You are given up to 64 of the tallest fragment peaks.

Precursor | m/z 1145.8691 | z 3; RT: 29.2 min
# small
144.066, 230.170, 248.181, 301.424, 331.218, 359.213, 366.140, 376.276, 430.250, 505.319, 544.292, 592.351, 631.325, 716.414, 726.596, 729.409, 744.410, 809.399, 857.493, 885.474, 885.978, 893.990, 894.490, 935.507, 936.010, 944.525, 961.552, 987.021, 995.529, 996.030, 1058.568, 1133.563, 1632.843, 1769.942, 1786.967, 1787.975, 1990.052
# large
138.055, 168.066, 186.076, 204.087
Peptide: (tmt)-EANSLLSNHSEK(tmt) carrying about 1648 Da of N-glycan of unsettled composition, taking the precursor as the M+1 isotope peak
Confidence: 90%
Identified fragments:
m/z 376.276: y1
m/z 505.319: y2
m/z 592.351: y3
m/z 729.409: y4
m/z 359.213: b1
m/z 430.250: b2
m/z 544.292: b3
m/z 631.325: b4
m/z 744.410: b5
m/z 857.493: b6
m/z 944.525: b7
m/z 1058.568: b8
m/z 331.218: a1
m/z 716.414: a5
m/z 138.055: ox HexNAc fragment
m/z 144.066: ox HexNAc fragment
m/z 168.066: ox HexNAc-2H2O
m/z 186.076: ox HexNAc-H2O
m/z 204.087: ox HexNAc
m/z 366.140: ox HexHexNAc
m/z 893.990: Y0²⁺
m/z 995.529: Y1²⁺
m/z 1786.967: Y0
m/z 1990.052: Y1
m/z 230.170: cleaved tag
m/z 894.490: Y0²⁺+i
m/z 996.030: Y1²⁺+i
m/z 1787.975: Y0+i

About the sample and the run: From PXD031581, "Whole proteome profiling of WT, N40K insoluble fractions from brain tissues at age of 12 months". Organism of origin: Mus musculus. Experimental condition: run type: fraction series; material: hippocampus; time: 12 months of age; extract: RIPA-insoluble fraction (8 M urea, 2% SDS); tmt mix: wild type and N40K transgenic; fraction: 33. Proteolytic enzyme: trypsin. Spectra were recorded on Q Exactive HF using HCD fragmentation.